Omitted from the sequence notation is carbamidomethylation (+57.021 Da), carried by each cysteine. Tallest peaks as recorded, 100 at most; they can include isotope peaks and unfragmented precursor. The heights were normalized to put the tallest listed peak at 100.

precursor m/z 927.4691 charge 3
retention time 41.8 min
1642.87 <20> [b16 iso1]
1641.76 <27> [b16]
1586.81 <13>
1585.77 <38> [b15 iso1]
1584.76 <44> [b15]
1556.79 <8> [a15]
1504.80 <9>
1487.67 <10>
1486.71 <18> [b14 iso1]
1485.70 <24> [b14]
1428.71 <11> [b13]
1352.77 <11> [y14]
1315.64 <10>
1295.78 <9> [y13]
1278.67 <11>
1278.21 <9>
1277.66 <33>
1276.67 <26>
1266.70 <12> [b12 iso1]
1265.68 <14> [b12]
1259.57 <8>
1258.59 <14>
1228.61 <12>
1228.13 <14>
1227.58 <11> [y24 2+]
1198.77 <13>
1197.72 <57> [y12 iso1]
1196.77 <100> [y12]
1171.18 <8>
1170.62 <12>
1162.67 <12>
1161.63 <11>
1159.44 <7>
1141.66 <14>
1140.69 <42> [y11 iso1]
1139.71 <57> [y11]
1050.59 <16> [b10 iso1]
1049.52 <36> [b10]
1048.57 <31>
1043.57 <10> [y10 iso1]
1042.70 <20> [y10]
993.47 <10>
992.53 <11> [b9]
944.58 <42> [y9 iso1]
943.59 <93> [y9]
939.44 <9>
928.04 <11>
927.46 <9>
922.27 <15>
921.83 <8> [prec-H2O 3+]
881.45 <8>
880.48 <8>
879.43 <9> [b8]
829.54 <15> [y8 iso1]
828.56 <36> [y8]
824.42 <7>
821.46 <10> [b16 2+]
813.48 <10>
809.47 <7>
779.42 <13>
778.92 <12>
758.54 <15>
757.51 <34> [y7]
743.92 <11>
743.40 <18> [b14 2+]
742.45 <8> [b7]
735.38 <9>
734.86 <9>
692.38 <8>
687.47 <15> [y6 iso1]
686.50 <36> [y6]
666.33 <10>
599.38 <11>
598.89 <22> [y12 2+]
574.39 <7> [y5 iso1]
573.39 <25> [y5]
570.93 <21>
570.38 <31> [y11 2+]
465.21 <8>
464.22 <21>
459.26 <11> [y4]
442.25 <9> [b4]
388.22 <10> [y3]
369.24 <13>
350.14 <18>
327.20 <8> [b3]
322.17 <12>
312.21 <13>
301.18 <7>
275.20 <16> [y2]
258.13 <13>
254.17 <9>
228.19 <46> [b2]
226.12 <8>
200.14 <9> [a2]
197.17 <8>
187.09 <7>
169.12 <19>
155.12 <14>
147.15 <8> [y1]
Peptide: LNVDGQDHIGTDYGVGPVDAALNAIQK
Estimated confidence: 99%
PTMs: none | Chemical formula: C120H190N34O42 | Theoretical neutral mass: 2779.3777 Da | Precursor mass error: +2.8 ppm | Explained intensity: 63% | Bonds covered: 22 of 26 | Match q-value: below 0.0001 | Taxon: Nitrosopumilus maritimus

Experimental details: The sample was prepared from Nitrosopumilus maritimus SCM1. Recorded for this sample: strain: SCM1; material: whole cells; medium: trace metal clean medium with 1 mM ammonia. The digest was prepared with trypsin. Note that the instrument was Orbitrap Fusion. Low-resolution MS/MS; allow 0.5 m/z on fragment masses.